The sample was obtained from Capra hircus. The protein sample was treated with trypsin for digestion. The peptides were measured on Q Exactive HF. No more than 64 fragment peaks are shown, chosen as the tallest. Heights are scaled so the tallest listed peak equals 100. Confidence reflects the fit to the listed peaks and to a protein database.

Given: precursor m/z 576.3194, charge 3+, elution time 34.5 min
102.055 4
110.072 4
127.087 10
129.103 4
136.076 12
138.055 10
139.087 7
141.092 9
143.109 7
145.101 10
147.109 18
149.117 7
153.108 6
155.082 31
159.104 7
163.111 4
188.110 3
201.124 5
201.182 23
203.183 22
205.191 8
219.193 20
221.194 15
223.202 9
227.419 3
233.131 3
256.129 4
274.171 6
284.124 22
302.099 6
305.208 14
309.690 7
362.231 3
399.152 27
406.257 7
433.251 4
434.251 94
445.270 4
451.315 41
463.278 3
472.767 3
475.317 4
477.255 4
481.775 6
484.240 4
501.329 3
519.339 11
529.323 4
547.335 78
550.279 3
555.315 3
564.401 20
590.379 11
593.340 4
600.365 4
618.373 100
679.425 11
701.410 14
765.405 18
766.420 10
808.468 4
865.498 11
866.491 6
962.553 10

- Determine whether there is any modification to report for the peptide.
  Yes, an iTRAQ 8-plex tag on the N-terminus, oxidation on M4 and an iTRAQ 8-plex tag on K10.

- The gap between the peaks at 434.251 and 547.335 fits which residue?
  gap=113.084; residue=leucine or isoleucine (L/I); residue mass=113.084

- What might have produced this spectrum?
  [iTRAQ8plex]-ELAM[Oxidation]PGEDLK[iTRAQ8plex]
Estimated probability: 0.99

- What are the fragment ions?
  102.055	imm E
127.087	int PG-CO
155.082	int PG
284.124	int PGE
302.099	int GED
305.208	tag ion
399.152	int PGED
406.257	a1
433.251	y5++
434.251	b1
451.315	y1
472.767	y6-H2O++
481.775	y6++
519.339	a2
529.323	b2-H2O
547.335	b2
564.401	y2
590.379	a3
600.365	b3-H2O
618.373	b3
679.425	y3
701.410	b4-CH4SO
765.405	b4
808.468	y4
865.498	y5
962.553	y6